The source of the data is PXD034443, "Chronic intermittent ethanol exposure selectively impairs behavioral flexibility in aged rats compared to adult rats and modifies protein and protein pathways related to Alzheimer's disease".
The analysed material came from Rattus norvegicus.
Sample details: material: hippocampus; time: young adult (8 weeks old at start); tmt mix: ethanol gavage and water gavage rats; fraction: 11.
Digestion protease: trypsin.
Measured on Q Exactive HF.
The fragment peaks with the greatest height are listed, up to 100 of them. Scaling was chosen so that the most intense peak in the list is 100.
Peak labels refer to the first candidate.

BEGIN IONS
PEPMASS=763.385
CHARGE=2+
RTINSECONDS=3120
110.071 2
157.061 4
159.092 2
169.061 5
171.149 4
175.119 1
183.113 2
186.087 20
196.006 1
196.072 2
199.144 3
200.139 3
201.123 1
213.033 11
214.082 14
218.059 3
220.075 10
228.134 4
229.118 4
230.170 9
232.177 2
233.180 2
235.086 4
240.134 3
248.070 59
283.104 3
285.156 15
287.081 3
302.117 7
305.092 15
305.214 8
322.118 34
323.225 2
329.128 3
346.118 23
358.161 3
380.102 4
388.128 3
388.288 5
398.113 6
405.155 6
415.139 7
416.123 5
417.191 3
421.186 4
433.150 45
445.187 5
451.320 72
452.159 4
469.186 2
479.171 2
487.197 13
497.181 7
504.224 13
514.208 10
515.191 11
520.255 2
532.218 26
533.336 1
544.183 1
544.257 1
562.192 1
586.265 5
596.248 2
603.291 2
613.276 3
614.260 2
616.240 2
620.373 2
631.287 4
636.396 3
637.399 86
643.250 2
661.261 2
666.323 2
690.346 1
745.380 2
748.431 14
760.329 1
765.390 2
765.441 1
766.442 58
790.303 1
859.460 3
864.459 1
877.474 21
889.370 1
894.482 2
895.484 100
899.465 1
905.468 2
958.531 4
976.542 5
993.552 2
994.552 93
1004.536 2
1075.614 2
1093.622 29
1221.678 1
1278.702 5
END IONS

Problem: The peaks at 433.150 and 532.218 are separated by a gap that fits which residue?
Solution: The spacing of 99.068 matches valine (V), whose residue mass is 99.068.

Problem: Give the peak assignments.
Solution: 451.320 [y1+ +K[TMTpro]], 637.399 [y2+ +W], 766.442 [y3+ +E], 895.484 [y4+ +E], 994.552 [y5+ +V], 1093.622 [y6+ +V], 1221.678 [y7+ +Q], 1278.702 [y8+ +G], 248.070 [b2+ +SC[Carbamidomethyl]], 305.092 [b3+ +G], 433.150 [b4+ +Q], 532.218 [b5+ +V], 631.287 [b6+ +V], 760.329 [b7+ +E], 889.370 [b8+ +E], 620.373 [y2-NH3+], 748.431 [y3-H2O+], 877.474 [y4-H2O+], 976.542 [y5-H2O+], 1075.614 [y6-H2O+], 287.081 [b3-H2O+], 415.139 [b4-H2O+], 416.123 [b4-NH3+], 514.208 [b5-H2O+], 515.191 [b5-NH3+], 613.276 [b6-H2O+], 614.260 [b6-NH3+], 220.075 [a2+], 405.155 [a4+], 504.224 [a5+], 603.291 [a6+], 171.149 [int(VV-CO)], 186.087 [int(GQ)], 199.144 [int(VV)], 200.139 [int(QV-CO)], 201.123 [int(VE-CO)], 218.059 [int(C[Carbamidomethyl]G)], 228.134 [int(QV)], 229.118 [int(VE)], 285.156 [int(GQV)], 346.118 [int(C[Carbamidomethyl]GQ)], 358.161 [int(VEE)], 445.187 [int(C[Carbamidomethyl]GQV)], 159.092 [imm(W)], 305.214 [cleaved tag]

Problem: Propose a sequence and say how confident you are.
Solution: SC[Carbamidomethyl]GQVVEEWK[TMTpro]
Chance of being right: 99%
Lower-ranked matches: -

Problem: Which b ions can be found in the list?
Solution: b2, b3, b4, b5, b6, b7 and b8.